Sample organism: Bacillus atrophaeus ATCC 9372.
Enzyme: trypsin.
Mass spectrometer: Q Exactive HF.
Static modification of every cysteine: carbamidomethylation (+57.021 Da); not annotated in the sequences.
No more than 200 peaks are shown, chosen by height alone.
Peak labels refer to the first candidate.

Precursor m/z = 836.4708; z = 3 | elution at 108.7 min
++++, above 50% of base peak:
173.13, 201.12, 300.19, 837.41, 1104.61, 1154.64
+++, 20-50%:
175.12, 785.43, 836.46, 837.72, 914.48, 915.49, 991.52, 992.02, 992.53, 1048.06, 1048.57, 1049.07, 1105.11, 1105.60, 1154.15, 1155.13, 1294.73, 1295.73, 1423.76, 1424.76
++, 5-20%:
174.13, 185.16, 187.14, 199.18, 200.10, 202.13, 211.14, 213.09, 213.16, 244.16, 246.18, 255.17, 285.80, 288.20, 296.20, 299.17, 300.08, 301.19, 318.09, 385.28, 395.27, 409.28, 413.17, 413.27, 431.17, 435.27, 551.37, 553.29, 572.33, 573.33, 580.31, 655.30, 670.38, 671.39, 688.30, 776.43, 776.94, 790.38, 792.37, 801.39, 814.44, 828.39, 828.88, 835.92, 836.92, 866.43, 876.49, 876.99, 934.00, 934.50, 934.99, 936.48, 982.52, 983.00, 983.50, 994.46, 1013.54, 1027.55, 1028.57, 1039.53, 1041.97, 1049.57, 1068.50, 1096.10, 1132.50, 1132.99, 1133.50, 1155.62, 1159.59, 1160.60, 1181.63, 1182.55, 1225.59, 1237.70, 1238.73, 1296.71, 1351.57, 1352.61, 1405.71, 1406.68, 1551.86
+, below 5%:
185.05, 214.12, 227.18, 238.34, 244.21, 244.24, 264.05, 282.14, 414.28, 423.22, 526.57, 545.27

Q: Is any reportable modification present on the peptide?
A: No, none.

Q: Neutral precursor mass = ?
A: 2506.391 Da, obtained as 3 × (m/z − 1.00728).

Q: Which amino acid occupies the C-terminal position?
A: Arginine (R).

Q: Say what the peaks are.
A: y1 +R at 175.12, y2 +I at 288.20, y3 +F at 435.27, y4 +H at 572.33, y5 +V at 671.39, y6 +N at 785.43, y7 +E at 914.48, y8 +I at 1027.55, y10 +PL at 1237.70, y11 +G at 1294.73, y12 +E at 1423.76, y13 +K at 1551.86, y13^2+ at 776.43, y15^2+ +SL at 876.49, y16^2+ +D at 934.00, y17^2+ +D at 991.52, y18^2+ +I at 1048.06, y19^2+ +L at 1104.61, y20^2+ +V at 1154.15, b2 +TV at 201.12, b3 +V at 300.19, b4 +L at 413.27, y17-H2O^2+ at 982.52, y17-NH3^2+ at 983.00, y18-NH3^2+ at 1039.53, y19-NH3^2+ at 1096.10, b4-H2O at 395.27, a2 at 173.13, a4 at 385.28, parent^3+ at 836.46, internal VL-CO at 185.16, internal LI-CO at 199.18, internal PL at 211.14, internal VL at 213.16, internal NV at 214.12, internal LI at 227.18, internal DDS-H2O at 300.08, internal DDS at 318.09, internal IDDS at 431.17, a2 iso1 at 174.13, b2 iso1 at 202.13, b3 iso1 at 301.19, y4 iso1 at 573.33, y13^2+ iso1 at 776.94, y15^2+ iso1 at 876.99, y7 iso1 at 915.49, y16^2+ iso1 at 934.50, y17-NH3^2+ iso1 at 983.50, y17^2+ iso1 at 992.02, y17^2+ iso2 at 992.53, y18^2+ iso1 at 1048.57, y18^2+ iso2 at 1049.07, y18^2+ iso3 at 1049.57, y19^2+ iso1 at 1105.11, y19^2+ iso2 at 1105.60, y20^2+ iso1 at 1154.64, y11 iso1 at 1295.73, y12 iso1 at 1424.76

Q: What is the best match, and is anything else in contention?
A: TVVLIDDSLKEGPLIENVHFIR - 99%

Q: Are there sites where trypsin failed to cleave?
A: 1 (after K10).

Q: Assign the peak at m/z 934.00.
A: That's y16^2+ at m/z 934.00, in other words the last 16 residues (DSLKEGPLIENVHFIR), charge 2+.

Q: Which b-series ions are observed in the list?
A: b2, b3 and b4.